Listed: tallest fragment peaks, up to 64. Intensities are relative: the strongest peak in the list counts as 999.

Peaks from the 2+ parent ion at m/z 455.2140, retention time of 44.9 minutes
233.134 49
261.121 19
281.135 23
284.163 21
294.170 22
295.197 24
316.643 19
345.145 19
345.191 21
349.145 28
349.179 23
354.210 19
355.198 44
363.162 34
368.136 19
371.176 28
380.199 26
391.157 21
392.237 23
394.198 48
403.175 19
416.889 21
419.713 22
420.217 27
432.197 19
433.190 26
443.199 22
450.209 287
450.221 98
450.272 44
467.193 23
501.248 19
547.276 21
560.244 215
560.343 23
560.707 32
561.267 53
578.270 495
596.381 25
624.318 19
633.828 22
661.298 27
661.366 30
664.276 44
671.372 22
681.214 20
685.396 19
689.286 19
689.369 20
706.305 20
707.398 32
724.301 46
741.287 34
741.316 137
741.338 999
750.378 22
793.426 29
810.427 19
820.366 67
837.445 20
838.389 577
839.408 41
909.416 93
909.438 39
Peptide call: APYQGMSR
Probability: 95%
Runners-up: n/a
Modified residues: none
Elemental formula: C38H60N12O12S
Calculated monoisotopic mass: 908.4174 Da
Share of listed intensity explained: 59%
Bond coverage: 4 of 7
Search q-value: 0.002
Peptide ends: one end was not made by the enzyme
Order taken from the database: G5-R8
Fragment annotation:
233.134 49 ?
261.121 19 ?
281.135 23 ?
284.163 21 ?
294.170 22 ?
295.197 24 ?
316.643 19 ?
345.145 19 ?
345.191 21 ?
349.145 28 ?
349.179 23 ?
354.210 19 ?
355.198 44 ?
363.162 34 ?
368.136 19 ?
371.176 28 y6^2
380.199 26 ?
391.157 21 ?
392.237 23 ?
394.198 48 ?
403.175 19 ?
416.889 21 ?
419.713 22 ?
420.217 27 ?
432.197 19 y4-18
433.190 26 y4-17
443.199 22 b4-17
450.209 287 y4
450.221 98 ?
450.272 44 ?
467.193 23 ?
501.248 19 ?
547.276 21 ?
560.244 215 ?
560.343 23 ?
560.707 32 ?
561.267 53 ?
578.270 495 y5
596.381 25 ?
624.318 19 ?
633.828 22 ?
661.298 27 ?
661.366 30 ?
664.276 44 int(PYQGMS)
671.372 22 ?
681.214 20 ?
685.396 19 ?
689.286 19 ?
689.369 20 ?
706.305 20 ?
707.398 32 ?
724.301 46 y6-17
741.287 34 ?
741.316 137 ?
741.338 999 y6
750.378 22 ?
793.426 29 ?
810.427 19 ?
820.366 67 y7-18
837.445 20 ?
838.389 577 y7
839.408 41 ?
909.416 93 ?
909.438 39 ?

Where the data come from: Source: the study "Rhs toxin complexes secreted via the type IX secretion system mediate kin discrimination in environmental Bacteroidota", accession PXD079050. The sample analysed here came from Chryseobacterium nematophagum. Experimental condition: material: culture supernatant (secreted proteins); genotype: wild type; time: overnight culture; extract: TCA precipitation. Cleavage enzyme: trypsin. Source instrument: timsTOF HT.